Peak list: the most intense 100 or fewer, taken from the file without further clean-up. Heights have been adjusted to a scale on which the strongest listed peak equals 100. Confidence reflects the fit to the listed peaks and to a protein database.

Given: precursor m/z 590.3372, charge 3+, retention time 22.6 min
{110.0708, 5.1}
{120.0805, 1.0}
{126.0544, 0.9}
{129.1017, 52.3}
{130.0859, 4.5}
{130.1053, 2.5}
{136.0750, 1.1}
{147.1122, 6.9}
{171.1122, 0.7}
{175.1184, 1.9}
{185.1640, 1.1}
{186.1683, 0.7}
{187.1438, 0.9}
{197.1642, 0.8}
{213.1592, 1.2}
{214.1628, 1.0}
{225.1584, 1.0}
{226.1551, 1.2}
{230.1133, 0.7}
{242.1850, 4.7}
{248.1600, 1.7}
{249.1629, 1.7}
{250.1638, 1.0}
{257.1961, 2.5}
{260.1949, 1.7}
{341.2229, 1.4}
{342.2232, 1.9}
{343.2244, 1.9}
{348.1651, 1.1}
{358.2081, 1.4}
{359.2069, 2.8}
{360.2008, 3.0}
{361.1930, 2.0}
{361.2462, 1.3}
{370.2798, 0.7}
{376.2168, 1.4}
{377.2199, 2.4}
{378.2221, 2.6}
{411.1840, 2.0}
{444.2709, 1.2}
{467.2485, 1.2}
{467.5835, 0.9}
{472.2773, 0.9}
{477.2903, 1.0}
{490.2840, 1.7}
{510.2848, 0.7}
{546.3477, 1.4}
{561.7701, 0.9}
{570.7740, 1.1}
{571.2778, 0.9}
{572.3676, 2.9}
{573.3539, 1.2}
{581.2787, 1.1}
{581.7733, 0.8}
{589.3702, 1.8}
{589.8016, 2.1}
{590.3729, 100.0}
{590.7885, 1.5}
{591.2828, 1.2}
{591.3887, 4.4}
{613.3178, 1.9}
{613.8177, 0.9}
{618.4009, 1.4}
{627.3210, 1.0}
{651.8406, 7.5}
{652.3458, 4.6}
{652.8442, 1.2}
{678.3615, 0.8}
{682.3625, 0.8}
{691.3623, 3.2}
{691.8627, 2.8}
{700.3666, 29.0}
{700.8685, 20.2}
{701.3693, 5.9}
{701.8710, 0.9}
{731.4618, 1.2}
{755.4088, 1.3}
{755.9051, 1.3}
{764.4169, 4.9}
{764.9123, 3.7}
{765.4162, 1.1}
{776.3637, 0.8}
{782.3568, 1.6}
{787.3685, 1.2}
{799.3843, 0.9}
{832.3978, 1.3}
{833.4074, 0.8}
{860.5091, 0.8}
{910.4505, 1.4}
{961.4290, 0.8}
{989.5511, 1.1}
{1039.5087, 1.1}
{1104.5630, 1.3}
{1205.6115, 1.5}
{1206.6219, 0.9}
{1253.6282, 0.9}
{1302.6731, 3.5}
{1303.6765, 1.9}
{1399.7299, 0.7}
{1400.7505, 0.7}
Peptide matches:
- LKKPPTDEELKETIK (prob. 0.99)
PTMs: none; Monoisotopic mass: 1767.9982 Da; Mass error: -4.8 ppm; Explained intensity: 49%; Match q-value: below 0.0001; Taxon: Homo sapiens; Precursor neutral mass: 1767.990 Da; Residues whose order the peaks leave open: L1-K2, L10-K11
Assigned peaks:
ion	m/z
y_1-18	129.1017
y_1-17	130.0859
y_1-18 13C	130.1053
y_1	147.1122
b_2-17	225.1584
b_2	242.1850
y_2	260.1949
y_3	361.2462
b_3	370.2798
internal-PPTD	411.1840
y_12^3	467.2485
y_12^3 13C	467.5835
y_4-18	472.2773
y_4	490.2840
y_11^2	651.8406
y_11^2 13C	652.3458
y_11^2 13C2	652.8442
y_12-18^2	691.3623
y_12-18^2 13C	691.8627
y_12^2	700.3666
y_12^2 13C	700.8685
y_12^2 13C2	701.3693
y_12^2 13C3	701.8710
y_6	731.4618
b_13^2	755.4088
b_13^2 13C	755.9051
y_13^2	764.4169
y_13^2 13C	764.9123
y_13^2 13C2	765.4162
y_7	860.5091
y_8	989.5511
y_9	1104.5630
y_10	1205.6115
y_10 13C	1206.6219
y_11	1302.6731
y_11 13C	1303.6765
y_12	1399.7299

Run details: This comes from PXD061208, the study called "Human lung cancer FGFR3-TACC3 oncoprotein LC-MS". Source species: Homo sapiens. Recorded for this sample: strain: A549; material: cell lysate immunoprecipitate; genotype: FGFR3 overexpression; extract: anti-FLAG immunoprecipitation. Proteolysis: trypsin. Spectra from Orbitrap Exploris 480, fragmentation method HCD.